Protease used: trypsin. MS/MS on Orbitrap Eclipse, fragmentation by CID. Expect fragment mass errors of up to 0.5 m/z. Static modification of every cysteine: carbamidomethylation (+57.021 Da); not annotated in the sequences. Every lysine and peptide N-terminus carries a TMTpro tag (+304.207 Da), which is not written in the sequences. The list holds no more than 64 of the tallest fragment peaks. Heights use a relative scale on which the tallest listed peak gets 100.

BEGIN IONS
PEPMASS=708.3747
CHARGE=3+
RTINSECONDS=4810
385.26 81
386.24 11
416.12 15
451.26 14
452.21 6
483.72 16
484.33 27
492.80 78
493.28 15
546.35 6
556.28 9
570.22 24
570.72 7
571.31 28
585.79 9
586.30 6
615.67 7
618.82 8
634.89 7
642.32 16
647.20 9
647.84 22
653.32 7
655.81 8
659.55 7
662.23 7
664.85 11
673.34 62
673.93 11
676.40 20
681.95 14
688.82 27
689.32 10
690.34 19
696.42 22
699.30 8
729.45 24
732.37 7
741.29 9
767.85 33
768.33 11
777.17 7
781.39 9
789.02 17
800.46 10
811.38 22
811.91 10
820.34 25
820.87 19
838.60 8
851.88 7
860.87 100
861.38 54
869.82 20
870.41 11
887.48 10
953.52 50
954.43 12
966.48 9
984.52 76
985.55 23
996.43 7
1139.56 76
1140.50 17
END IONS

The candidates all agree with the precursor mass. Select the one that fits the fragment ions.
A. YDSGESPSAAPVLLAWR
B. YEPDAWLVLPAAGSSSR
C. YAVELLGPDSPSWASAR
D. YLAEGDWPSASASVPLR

Best fit: D
The b and y ion matches total 2 for A, 3 for B, 2 for C and 14 for D.

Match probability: 99%
Peak identities: 385.26 is y3+ | 386.24 is y3+ 13C | 484.33 is y4+ | 492.80 is y10++ | 571.31 is y5+ | 585.79 is y11++ | 618.82 is b8++ | 642.32 is y6+ | 653.32 is b9-H2O++ | 688.82 is b10-H2O++ | 729.45 is y7+ | 732.37 is b11-H2O++ | 741.29 is b11++ | 767.85 is b12-H2O++ | 777.17 is b12++ | 781.39 is b4+ | 800.46 is y8+ | 811.38 is b13-H2O++ | 820.87 is b13++ | 838.60 is b5+ | 860.87 is b14-H2O++ | 870.41 is b14++ or y9-NH3+ | 887.48 is y9+ | 953.52 is b6+ | 954.43 is b6+ 13C | 984.52 is y10+ | 985.55 is y10+ 13C | 1139.56 is b7+ | 1140.50 is b7+ 13C